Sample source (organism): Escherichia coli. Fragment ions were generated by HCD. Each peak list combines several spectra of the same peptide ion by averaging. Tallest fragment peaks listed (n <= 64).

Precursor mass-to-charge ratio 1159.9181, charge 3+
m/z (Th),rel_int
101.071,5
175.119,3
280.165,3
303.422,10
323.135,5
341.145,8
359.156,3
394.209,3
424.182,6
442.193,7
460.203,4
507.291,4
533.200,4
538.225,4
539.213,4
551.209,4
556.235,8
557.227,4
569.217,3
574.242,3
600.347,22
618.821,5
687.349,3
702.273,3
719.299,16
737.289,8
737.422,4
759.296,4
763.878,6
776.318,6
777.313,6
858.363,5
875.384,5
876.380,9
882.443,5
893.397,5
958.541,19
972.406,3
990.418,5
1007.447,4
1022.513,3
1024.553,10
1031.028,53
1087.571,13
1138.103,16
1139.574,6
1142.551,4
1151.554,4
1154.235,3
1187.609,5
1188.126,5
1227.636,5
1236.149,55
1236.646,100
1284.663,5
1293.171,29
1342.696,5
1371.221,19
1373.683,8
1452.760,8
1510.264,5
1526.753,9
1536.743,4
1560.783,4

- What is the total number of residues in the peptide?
  32 residues.

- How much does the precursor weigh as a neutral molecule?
  In daltons, 3476.732, from (m/z − 1.00728) × 3.

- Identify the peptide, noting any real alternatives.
  ETQTNYGVNPVTLPTVNIYHPDSSIHPGGLTR
Confidence: 99%

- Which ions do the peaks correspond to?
  101.071 = immonium Q; 175.119 = y1; 341.145 = b3-H2O; 359.156 = b3; 442.193 = b4-H2O; 460.203 = b4; 556.235 = b5-H2O; 557.227 = b5-NH3; 574.242 = b5; 600.347 = y6; 618.821 = y12(2+); 687.349 = y13(2+); 719.299 = b6-H2O; 737.289 = b6; 737.422 = y7; 776.318 = b7-H2O; 777.313 = b7-NH3; 875.384 = b8-H2O; 876.380 = b8-NH3; 882.443 = y16(2+); 893.397 = b8; 990.418 = b9-NH3; 1007.447 = b9; 1022.513 = y19-NH3(2+); 1024.553 = y10; 1031.028 = y19(2+); 1087.571 = y20(2+); 1138.103 = y21(2+); 1139.574 = y11; 1154.235 = precursor-NH3(3+); 1187.609 = y22(2+); 1188.126 = y22(2+)+i; 1227.636 = b22(2+); 1236.149 = y23(2+); 1236.646 = y12; 1284.663 = y24-NH3(2+); 1293.171 = y24(2+); 1342.696 = y25(2+); 1373.683 = y13; 1452.760 = y27(2+); 1536.743 = y14